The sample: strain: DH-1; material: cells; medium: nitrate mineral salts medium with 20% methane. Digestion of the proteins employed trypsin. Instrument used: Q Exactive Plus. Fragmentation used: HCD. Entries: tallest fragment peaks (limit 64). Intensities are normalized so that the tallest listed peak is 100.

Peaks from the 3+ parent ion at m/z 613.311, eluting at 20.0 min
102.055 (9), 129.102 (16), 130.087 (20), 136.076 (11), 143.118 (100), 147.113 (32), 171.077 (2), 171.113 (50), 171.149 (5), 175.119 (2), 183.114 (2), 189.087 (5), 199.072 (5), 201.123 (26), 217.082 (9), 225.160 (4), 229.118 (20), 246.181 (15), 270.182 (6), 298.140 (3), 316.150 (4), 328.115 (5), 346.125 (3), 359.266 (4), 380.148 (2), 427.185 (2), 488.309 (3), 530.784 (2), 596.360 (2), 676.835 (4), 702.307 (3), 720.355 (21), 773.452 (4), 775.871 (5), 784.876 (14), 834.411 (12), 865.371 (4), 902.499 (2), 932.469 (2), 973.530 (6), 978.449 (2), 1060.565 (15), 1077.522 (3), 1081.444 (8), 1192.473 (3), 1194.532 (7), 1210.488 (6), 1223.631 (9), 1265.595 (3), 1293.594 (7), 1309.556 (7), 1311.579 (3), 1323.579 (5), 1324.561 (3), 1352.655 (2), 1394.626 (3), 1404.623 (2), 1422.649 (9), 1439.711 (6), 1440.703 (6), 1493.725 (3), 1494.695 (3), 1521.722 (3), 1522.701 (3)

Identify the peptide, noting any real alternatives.
AVVESEYSAEREELVK
Est. probability: 99%
Other candidates: none found

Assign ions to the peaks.
147.113 -> y1; 246.181 -> y2; 359.266 -> y3; 488.309 -> y4; 773.452 -> y6; 902.499 -> y7; 973.530 -> y8; 1060.565 -> y9; 530.784 -> y9²⁺; 1223.631 -> y10; 676.835 -> y11²⁺; 1439.711 -> y12; 720.355 -> y12²⁺; 784.876 -> y13²⁺; 834.411 -> y14²⁺; 171.113 -> b2; 270.182 -> b3; 129.102 -> y1-H2O; 130.087 -> y1-NH3; 775.871 -> y13-H2O²⁺; 143.118 -> a2; 189.087 -> internal-ES-CO; 199.072 -> internal-ES-H2O; 201.123 -> internal-VE-CO; 217.082 -> internal-ES; 229.118 -> internal-VE; 298.140 -> internal-VES-H2O; 316.150 -> internal-VES; 328.115 -> internal-ESE-H2O; 346.125 -> internal-ESE; 380.148 -> internal-SEY; 102.055 -> immonium E; 136.076 -> immonium Y; 1440.703 -> y12 isotope

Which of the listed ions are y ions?
y1, y2, y3, y4, y6, y7, y8, y9, y10, y11, y12, y13 and y14.

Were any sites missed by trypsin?
Cleavage did not occur after R11; the total is 1.

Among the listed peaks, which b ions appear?
b2 and b3.

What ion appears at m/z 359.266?
The signal at m/z 359.266 corresponds to y3, namely the last 3 residues (LVK), charge 1+.